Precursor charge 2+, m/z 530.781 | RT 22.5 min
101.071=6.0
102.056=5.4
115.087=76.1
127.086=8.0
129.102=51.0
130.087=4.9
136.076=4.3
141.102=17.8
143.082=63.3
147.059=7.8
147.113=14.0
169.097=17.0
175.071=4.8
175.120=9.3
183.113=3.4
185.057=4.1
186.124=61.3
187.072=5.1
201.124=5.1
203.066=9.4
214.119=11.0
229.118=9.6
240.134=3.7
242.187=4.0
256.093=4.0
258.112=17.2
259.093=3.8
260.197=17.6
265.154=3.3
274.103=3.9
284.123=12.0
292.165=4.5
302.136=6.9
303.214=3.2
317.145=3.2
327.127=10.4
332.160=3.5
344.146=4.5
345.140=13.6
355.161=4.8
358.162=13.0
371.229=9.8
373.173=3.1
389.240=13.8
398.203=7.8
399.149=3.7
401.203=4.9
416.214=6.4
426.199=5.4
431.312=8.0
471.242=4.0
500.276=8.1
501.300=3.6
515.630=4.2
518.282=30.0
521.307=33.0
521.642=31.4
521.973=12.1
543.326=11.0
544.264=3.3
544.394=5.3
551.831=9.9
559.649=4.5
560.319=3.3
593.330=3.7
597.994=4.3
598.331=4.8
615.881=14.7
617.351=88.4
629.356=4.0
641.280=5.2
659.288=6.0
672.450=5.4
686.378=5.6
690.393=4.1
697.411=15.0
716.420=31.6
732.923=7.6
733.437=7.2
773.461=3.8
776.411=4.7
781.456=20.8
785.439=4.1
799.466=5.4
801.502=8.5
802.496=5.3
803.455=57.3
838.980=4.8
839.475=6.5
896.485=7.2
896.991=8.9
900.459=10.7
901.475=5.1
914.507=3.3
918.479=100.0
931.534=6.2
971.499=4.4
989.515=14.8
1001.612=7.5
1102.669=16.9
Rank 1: AADSVVEELK - 99%
Molecular formula: C45H77N11O18
Calculated monoisotopic mass: 1059.5448 Da
Matched intensity: 57%
Cleavages seen: 9 of 9
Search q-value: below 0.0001
Matched peaks: immonium E at 102.06; a2 at 115.09; y1-H2O at 129.10; y1-NH3 at 130.09; b2 at 143.08; y1 at 147.11; internal DS-CO at 175.07; internal DS-H2O at 185.06; internal AD at 187.07; internal VE-CO at 201.12; internal DS at 203.07; internal VE at 229.12; y2-H2O at 242.19; internal ADS-H2O at 256.09; internal EE at 259.09; y2 at 260.20; internal ADS at 274.10; internal DSV-H2O at 284.12; internal DSV at 302.14; a4 at 317.15; b4-H2O at 327.13; b4 at 345.14; internal VEE at 358.16; y3-H2O at 371.23; internal ADSV at 373.17; y3 at 389.24; internal DSVV at 401.20; b5-H2O at 426.20; internal VEEL at 471.24; y4-H2O at 500.28; y4 at 518.28; y5 at 617.35; y6 at 716.42; y7-H2O at 785.44; y7 at 803.46; y8 at 918.48; y9-H2O at 971.50; y9 at 989.52
Likely also present: NVIDDPAYKTTVEQLKKR (4+), giving y1 at 175.12; b2 at 214.12; y2 at 303.21; y3 at 431.31; y4 at 544.39; y5 at 672.45; y8 at 1001.61

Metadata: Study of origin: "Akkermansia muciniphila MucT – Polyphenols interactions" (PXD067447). The sample is from Akkermansia muciniphila ATCC BAA-835. Experimental condition: strain: MucT (ATCC BAA-835); material: cells; medium: basal medium; treatment: vehicle control; time: 21 h. Digestion protease: trypsin. Instrument: Orbitrap Exploris 480, HCD.